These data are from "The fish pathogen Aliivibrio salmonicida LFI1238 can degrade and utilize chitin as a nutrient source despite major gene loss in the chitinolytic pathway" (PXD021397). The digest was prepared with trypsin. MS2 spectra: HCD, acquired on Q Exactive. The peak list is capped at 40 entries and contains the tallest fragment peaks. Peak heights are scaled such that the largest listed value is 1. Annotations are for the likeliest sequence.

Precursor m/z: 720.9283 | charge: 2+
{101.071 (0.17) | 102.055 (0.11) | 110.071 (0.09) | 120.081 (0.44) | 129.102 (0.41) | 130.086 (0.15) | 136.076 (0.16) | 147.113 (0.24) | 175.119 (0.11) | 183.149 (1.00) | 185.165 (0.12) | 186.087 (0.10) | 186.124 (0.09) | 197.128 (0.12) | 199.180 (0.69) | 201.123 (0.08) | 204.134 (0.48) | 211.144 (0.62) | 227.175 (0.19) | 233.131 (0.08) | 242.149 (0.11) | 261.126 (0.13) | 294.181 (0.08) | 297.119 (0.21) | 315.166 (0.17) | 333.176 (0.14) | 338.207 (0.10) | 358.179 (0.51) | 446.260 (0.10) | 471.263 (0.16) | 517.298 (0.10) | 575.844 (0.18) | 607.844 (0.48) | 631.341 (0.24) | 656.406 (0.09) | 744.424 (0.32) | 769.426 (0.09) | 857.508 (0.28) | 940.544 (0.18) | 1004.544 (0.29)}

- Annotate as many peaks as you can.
  y(1) (147.113); y(2) (204.134); y(3) (333.176); y(4) (446.260); y(5) (517.298); y(6) (631.341); y(7) (744.424); y(8) (857.508); y(9) (1004.544); y(11) 2+ (607.844); b(2) (227.175); y(1)-H2O (129.102); y(1)-NH3 (130.086); y(2)-H2O (186.124); y(3)-H2O (315.166); y(9)-CH4SO (940.544); y(11)-CH4SO 2+ (575.844); a(2) (199.180); int IP-CO (183.149); int NA (186.087); int IP (211.144); int LM[Oxidation]-CO (233.131); int LM[Oxidation] (261.126); int PLM[Oxidation] (358.179); int IPLM[Oxidation] (471.263); imm E (102.055)

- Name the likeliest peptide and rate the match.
  LIPLM[Oxidation]ILNALEGK
How sure: 0.99

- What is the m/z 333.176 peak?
  The identity of the m/z 333.176 peak is y(3): the last 3 residues (EGK), charge 1+.

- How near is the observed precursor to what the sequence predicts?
  The m/z calculates to 720.9284, so the error is -0.1 ppm.

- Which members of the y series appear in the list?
  y1, y2, y3, y4, y5, y6, y7, y8, y9 and y11.

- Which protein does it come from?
  dTDP-glucose 4,6-dehydratase (rmlB, B6EPD7), residues 199 to 211.